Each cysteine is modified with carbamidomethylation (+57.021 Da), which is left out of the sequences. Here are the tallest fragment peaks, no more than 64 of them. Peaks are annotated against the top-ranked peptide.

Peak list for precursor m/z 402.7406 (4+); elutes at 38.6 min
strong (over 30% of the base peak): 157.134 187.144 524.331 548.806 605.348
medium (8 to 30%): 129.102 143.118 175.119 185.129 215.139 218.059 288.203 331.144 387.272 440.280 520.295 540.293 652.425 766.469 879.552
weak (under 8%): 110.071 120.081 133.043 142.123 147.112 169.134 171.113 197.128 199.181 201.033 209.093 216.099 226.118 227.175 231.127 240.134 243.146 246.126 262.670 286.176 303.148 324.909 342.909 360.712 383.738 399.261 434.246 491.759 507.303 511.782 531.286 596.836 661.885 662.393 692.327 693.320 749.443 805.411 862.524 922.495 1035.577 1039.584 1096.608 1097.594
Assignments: y1 +R (175.119), y2 +I (288.203), y3 +V (387.272), y4 +H (524.331), y4^2+ (262.670), y5 +K (652.425), y6 +N (766.469), y6^2+ (383.738), y7 +L (879.552), y7^2+ (440.280), y8 +C (1039.584), y8^2+ (520.295), y9 +G (1096.608), y9^2+ (548.806), y10^2+ +L (605.348), y11^2+ +I (661.885), b2 +TL (215.139), b3 +A (286.176), b4 +I (399.261), y4-NH3 (507.303), y6-NH3 (749.443), y7-NH3 (862.524), y8-NH3^2+ (511.782), y9-NH3^2+ (540.293), y10-NH3^2+ (596.836), b2-H2O (197.128), a2 (187.144), internal LG-CO (143.118), internal LA-CO (157.134), internal LG (171.113), internal LA (185.129), internal IL-CO (199.181), internal GC (218.059), internal IL (227.175), internal NK (243.146), internal LGC (331.144), immonium H (110.071), immonium C(cam) (133.043)
Ranking:
1) TLAILGCLNKHVIR (confident, 99%)
Modified residues: only the fixed ones
Monoisotopic mass: 1606.9341 Da
Mass error: -0.5 ppm
Share of listed intensity explained: 87%
Bond coverage: 12 of 13

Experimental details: Recorded for this sample: run type: standard. For these spectra the fragmentation method was HCD. Sample: chemically synthesised peptides.